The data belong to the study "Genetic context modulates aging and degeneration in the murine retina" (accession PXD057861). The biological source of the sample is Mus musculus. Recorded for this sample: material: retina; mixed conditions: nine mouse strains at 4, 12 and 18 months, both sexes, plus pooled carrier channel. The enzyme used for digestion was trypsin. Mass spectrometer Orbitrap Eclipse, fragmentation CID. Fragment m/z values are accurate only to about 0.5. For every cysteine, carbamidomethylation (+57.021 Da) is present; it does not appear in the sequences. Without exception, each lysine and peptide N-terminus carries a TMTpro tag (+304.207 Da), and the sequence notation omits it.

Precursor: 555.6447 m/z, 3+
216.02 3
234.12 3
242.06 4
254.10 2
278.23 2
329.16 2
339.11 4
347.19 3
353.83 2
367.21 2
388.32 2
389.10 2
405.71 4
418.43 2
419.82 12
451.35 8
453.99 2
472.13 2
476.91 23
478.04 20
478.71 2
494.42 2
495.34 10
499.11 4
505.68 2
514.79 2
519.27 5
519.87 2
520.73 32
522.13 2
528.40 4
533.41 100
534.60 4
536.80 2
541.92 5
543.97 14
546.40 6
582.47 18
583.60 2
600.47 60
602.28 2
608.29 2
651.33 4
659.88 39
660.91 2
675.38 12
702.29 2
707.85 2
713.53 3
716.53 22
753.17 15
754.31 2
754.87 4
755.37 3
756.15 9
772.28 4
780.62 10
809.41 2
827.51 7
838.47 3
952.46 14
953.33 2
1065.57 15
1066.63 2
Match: LQEYNIPGVIQS
Estimated confidence: 99%
Also possible: none
Molecular formula: C69[13C]7H122N16[15N]2O23
Calculated monoisotopic mass: 1663.9106 Da
Cleavages seen: 9 of 11
Protein: Phosphatidate cytidylyltransferase 2 (Cds2, Q99L43)
Taxon: Mus musculus
Assignments: 216.02 -> y2-H2O | 234.12 -> y2 | 347.19 -> y3 | 418.43 -> b1 | 419.82 -> b4 2+ | 476.91 -> b5 2+ | 528.40 -> b2-H2O | 533.41 -> b6 2+ | 546.40 -> b2 | 600.47 -> y6 | 659.88 -> b9 2+ | 675.38 -> b3 | 713.53 -> y7 | 716.53 -> b10 2+ | 780.62 -> b11 2+ | 827.51 -> y8 | 838.47 -> b4 | 952.46 -> b5 | 953.33 -> b5 isotope | 1065.57 -> b6 | 1066.63 -> b6 isotope